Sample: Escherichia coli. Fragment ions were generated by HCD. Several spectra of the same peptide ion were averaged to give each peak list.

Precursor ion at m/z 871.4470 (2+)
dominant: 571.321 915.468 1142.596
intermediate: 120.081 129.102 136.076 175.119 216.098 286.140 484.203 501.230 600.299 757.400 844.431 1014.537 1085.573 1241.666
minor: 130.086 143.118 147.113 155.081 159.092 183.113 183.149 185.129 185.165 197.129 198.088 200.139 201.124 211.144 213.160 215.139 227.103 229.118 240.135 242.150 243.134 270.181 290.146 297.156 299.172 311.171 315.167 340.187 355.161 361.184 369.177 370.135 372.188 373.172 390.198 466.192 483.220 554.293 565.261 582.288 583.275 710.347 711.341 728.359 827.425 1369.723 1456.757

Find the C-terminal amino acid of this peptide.
That is arginine (R).

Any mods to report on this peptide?
Yes; deamidation on N1.

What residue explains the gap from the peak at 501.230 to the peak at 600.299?
Peak-to-peak difference 99.069; matches valine (V), residue mass 99.068.

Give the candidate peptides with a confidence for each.
N[Deamidated]GISQVGAVASWPIADR (99%)

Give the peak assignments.
* 175.119 = y1
* 290.146 = y2
* 361.184 = y3
* 571.321 = y5
* 757.400 = y6
* 844.431 = y7
* 915.468 = y8
* 1014.537 = y9
* 1085.573 = y10
* 1142.596 = y11
* 1241.666 = y12
* 1369.723 = y13
* 1456.757 = y14
* 286.140 = b3
* 373.172 = b4
* 501.230 = b5
* 600.299 = b6
* 728.359 = b8
* 827.425 = b9
* 554.293 = y5-NH3
* 355.161 = b4-H2O
* 483.220 = b5-H2O
* 484.203 = b5-NH3
* 582.288 = b6-H2O
* 583.275 = b6-NH3
* 710.347 = b8-H2O
* 183.113 = int. IS-H2O
* 183.149 = int. PI-CO
* 185.129 = int. IA
* 198.088 = int. SQ-H2O
* 201.124 = int. IS
* 211.144 = int. PI
* 216.098 = int. SQ
* 242.150 = int. AVA
* 297.156 = int. SQV-H2O
* 299.172 = int. GAVA
* 315.167 = int. SQV
* 372.188 = int. SQVG
* 159.092 = immonium W
* 711.341 = b8-H2O 13C